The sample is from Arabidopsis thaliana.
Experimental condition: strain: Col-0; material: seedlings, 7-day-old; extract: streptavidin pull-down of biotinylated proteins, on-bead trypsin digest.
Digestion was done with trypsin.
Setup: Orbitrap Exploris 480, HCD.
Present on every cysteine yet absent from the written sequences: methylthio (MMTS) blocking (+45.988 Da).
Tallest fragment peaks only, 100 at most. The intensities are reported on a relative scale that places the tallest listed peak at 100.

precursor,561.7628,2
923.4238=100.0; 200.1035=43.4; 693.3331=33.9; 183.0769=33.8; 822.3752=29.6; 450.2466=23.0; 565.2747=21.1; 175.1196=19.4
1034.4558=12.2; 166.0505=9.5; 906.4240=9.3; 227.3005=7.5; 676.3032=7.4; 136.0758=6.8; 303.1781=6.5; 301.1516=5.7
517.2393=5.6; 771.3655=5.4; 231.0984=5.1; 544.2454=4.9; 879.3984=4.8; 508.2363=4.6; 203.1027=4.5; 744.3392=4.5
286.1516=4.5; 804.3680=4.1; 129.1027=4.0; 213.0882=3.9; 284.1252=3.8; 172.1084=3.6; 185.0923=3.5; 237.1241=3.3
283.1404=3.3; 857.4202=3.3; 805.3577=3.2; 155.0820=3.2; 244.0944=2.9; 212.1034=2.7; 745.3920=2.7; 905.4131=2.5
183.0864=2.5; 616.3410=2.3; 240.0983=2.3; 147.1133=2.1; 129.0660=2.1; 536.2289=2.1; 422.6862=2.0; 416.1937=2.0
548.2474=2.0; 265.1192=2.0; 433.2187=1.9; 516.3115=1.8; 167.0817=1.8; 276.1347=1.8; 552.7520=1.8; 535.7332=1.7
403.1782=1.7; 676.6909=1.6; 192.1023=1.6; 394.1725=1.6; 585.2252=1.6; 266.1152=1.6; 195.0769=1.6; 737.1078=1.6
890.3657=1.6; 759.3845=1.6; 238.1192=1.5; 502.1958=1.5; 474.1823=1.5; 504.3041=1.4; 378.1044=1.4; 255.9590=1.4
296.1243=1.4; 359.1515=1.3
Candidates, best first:
  AQTEQDFQR (confidence 99%)
Modified residues: none
Error: +0.8 ppm
Bonds covered: 7 of 8
Peak assignments: 172.1084 a2, 175.1196 y1, 183.0769 b2-NH3, 200.1035 b2, 203.1027 TE-CO internal, 213.0882 TE-H2O internal, 231.0984 TE internal, 244.0944 QD internal, 276.1347 FQ internal, 283.1404 y4^2, 284.1252 b3-NH3, 286.1516 y2-NH3, 301.1516 b3, 303.1781 y2, 403.1782 y6-NH3^2, 433.2187 y3-NH3, 450.2466 y3, 474.1823 TEQD internal, 517.2393 y8-H2O^2, 548.2474 y4-NH3, 565.2747 y4, 676.3032 y5-NH3, 693.3331 y5, 804.3680 y6-H2O, 822.3752 y6, 905.4131 y7-H2O, 923.4238 y7, 1034.4558 y8-NH3